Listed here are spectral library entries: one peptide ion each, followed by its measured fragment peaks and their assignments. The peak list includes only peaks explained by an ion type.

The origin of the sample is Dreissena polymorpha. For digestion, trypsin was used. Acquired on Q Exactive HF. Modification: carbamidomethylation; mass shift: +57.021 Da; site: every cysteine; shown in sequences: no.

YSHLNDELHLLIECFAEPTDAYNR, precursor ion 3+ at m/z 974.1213
1698.767[16] <y14>
1585.723[22] <y13>
1472.599[39] <y12>
1455.584[10] <y12-NH3>
1343.578[23] <y11>
1335.680[13] <b11>
1222.583[10] <b10>
1183.554[22] <y10>
1109.506[12] <b9>
1036.473[36] <y9>
972.436[38] <b8>
965.436[29] <y8>
859.363[17] <b7>
836.390[100] <y7>
819.358[5] <y7-NH3>
789.396[11] <b13 2+>
739.332[6] <y6>
724.879[6] <b12 2+>
668.340[24] <b11 2+>
638.288[5] <y5>
611.797[45] <b10 2+>
603.283[5] <b10-NH3 2+>
555.255[71] <b9 2+>
546.744[6] <b9-NH3 2+>
523.262[47] <y4>
501.238[5] <b4>
418.698[5] <y7 2+>
388.160[23] <b3>
370.152[12] <b3-H2O>
251.150[12] <internal-HL>
How sure: 99%

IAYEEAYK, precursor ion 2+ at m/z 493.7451
873.401[9] <y7>
802.361[10] <y6>
639.300[4] <y5>
510.257[6] <y4>
422.155[5] <internal-YEE>
381.215[6] <y3>
364.149[2] <internal-AYE>
310.176[9] <y2>
293.112[6] <internal-YE>
265.118[3] <internal-YE-CO>
259.090[1] <internal-EE>
235.108[3] <internal-AY>
207.112[3] <internal-AY-CO>
201.087[1] <internal-EA>
185.129[11] <b2>
157.133[23] <a2>
147.113[10] <y1>
136.076[25] <immonium Y>
130.087[6] <y1-NH3>
129.102[19] <y1-H2O>
102.055[4] <immonium E>
86.097[100] <immonium L/I>
84.081[12] <immonium K-NH3>
84.045[3] <immonium E-H2O>
How sure: 99%

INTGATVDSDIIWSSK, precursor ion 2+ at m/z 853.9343
1479.726[17] <y14>
1378.674[31] <y13>
1250.636[70] <y11>
1149.575[56] <y10>
1050.508[83] <y9>
935.484[16] <y8>
848.442[12] <y7>
620.343[34] <y5>
507.255[100] <y4>
431.177[14] <internal-DSDI>
344.155[14] <internal-NTGA>
329.182[11] <b3>
321.177[42] <y3>
234.144[11] <y2>
230.113[11] <internal-TGA>
228.135[64] <b2>
216.098[49] <internal-NT>
212.103[9] <internal-TGA-H2O>
211.106[13] <b2-NH3>
201.124[10] <internal-TV>
200.139[12] <a2>
183.113[17] <internal-TV-H2O>
147.113[12] <y1>
129.102[62] <y1-H2O>
How sure: 99%

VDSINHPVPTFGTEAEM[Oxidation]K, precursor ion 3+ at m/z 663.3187
1322.620[18] <y12>
1126.497[30] <y10>
1042.525[65] <b10-H2O>
928.402[54] <y8>
862.438[87] <b8>
834.448[21] <a8>
781.336[56] <y7>
763.365[56] <b7>
735.376[24] <a7>
724.324[25] <y6>
717.342[100] <y7-CH4SO>
666.318[64] <b6>
623.268[19] <y5>
559.274[26] <y5-CH4SO>
494.227[52] <y4>
452.225[18] <internal-SINH>
302.135[20] <b3>
294.147[54] <y2>
215.103[94] <b2>
187.107[72] <a2>
147.112[68] <y1>
How sure: 99%